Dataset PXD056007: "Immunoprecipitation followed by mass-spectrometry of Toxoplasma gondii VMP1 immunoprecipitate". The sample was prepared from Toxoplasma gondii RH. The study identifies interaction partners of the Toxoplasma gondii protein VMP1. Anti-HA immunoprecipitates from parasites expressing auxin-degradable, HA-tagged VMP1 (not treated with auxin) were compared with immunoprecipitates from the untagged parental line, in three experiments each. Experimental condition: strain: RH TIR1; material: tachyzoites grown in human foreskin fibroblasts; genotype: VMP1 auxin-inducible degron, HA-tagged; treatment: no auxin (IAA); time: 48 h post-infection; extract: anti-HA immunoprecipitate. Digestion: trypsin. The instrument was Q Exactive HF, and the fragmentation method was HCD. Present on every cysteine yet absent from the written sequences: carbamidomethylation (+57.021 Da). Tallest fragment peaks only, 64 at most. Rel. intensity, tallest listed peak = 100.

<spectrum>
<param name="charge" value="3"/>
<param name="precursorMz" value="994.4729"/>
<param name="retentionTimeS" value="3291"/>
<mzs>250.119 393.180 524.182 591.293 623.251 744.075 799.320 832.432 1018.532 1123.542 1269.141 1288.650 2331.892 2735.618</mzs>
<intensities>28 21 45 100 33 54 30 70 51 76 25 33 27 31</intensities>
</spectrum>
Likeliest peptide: NYMDVLPPMPCDLFAAQSVLQPSMTR
Confidence in the match: strong
Theoretical neutral mass: 2980.3955 Da
Species: Toxoplasma gondii
Fragment assignments:
250.119,a2
524.182,b4
591.293,y5
623.251,b5
832.432,y7
1018.532,y9
1123.542,y20²⁺
1288.650,y12